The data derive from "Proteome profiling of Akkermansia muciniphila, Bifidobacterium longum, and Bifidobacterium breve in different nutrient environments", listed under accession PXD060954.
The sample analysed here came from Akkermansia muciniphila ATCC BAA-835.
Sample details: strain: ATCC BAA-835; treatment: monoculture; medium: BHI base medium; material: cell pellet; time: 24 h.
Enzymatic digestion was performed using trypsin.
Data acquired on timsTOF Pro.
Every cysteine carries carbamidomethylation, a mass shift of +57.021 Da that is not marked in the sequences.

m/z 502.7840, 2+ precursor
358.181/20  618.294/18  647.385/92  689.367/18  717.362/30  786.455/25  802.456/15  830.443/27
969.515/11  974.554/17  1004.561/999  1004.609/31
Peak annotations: 647.385 y5; 358.181 b3 +SNR; 618.294 b5 +PY; 717.362 b6 +V; 830.443 b7 +I; 786.455 y6-NH3; 689.367 a6; 802.456 a7; 1004.561 p
Top candidate: SNRPYVIR [0.99]
Chemical formula: C44H73N15O12 | Calculated mass: 1003.5563 Da | Error: -2.8 ppm | Matched intensity: 96% | Cleavages seen: 4 of 7 | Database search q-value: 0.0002 | Termini: one end was not made by the enzyme | Order not fixed by the main ion series: S1-R3, P4-Y5